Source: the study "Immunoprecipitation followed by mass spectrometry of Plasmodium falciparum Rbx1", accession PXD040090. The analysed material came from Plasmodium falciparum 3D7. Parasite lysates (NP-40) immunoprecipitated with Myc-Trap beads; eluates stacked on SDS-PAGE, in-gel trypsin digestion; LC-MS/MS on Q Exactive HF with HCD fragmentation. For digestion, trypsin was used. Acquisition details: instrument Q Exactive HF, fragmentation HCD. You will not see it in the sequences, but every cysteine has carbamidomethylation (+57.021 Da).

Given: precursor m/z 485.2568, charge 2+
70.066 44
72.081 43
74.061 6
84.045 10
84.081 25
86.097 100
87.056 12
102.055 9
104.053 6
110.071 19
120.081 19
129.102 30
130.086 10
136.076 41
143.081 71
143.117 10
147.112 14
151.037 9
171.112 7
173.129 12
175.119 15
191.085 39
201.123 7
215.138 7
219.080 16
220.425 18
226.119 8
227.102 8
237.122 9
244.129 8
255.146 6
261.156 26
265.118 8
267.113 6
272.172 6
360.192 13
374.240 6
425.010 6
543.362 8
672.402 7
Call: SMLTYINK
Match probability: 0.99
Lower-ranked matches: n/a
Modified residues: none
Molecular formula: C43H72N10O13S
Theoretical neutral mass: 968.5001 Da
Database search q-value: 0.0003
Protein match: Uncharacterized protein (PF3D7_1013300, Q8IJR2)
Location: 505-512
Precursor neutral mass: 968.499 Da
Annotated peaks:
74.061: imm T
84.081: imm K-NH3
86.097: imm L/I
87.056: imm N
104.053: imm M
129.102: y(1)-H2O
130.086: y(1)-NH3
136.076: imm Y
147.112: y(1)
191.085: a(2)
219.080: b(2)
244.129: y(2)-NH3
261.156: y(2)
374.240: y(3)